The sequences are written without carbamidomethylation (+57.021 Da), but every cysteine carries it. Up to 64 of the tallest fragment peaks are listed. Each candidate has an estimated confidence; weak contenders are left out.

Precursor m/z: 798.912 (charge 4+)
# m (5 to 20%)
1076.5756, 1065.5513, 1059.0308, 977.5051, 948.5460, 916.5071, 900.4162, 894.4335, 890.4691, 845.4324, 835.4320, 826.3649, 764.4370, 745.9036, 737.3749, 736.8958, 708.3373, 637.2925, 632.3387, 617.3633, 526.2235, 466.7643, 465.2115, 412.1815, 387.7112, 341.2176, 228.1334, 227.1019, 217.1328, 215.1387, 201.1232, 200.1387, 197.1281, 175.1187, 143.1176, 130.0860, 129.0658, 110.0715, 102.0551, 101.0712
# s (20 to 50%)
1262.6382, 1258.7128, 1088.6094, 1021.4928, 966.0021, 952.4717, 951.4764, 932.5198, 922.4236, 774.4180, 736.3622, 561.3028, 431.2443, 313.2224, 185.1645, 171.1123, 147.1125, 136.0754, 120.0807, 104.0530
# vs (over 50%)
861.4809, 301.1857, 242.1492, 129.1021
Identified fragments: 147.1125 (y1 +K), 301.1857 (y3 +PG), 617.3633 (y6 +STK), 861.4809 (y8 +PF), 431.2443 (y8++), 932.5198 (y9 +A), 466.7643 (y9++), 1088.6094 (y11 +GV), 1258.7128 (y13 +GL), 966.0021 (y19++), 1059.0308 (y21++ +GE), 951.4764 (y28+++), 129.0658 (b2 +AG), 242.1492 (b3 +L), 341.2176 (b4 +V), 977.5051 (b10), 1076.5756 (b11 +V), 1262.6382 (b13 +GE), 894.4335 (b18++), 129.1021 (y1-H2O), 130.0860 (y1-NH3), 101.0712 (a2), 313.2224 (a4), 143.1176 (int GL-CO), 171.1123 (int GL), 227.1019 (int EP), 228.1334 (int GLG), 412.1815 (int PEGQ), 526.2235 (int PEGQN), 561.3028 (int PFSTK), 102.0551 (imm E), 110.0715 (imm H), 120.0807 (imm F)
Best candidate: AGLVDVDGHLVGEPEGQNFGLGVAPFSTKPGK, fairly high
Formula: C143H222N38O45
Monoisotopic mass: 3191.6251 Da
Share of listed intensity explained: 64%
Cleavages seen: 14 of 31
Order not shown by the fragments: A1-G2, D5-L10, G12-E13, P14-N18, G20-L21, G22-V23, P25-F26, S27-K29, P30-G31

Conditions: The sample is from Homo sapiens. Recorded for this sample: material: ejaculated spermatozoa. Protein cleavage by trypsin. Fragmentation by HCD.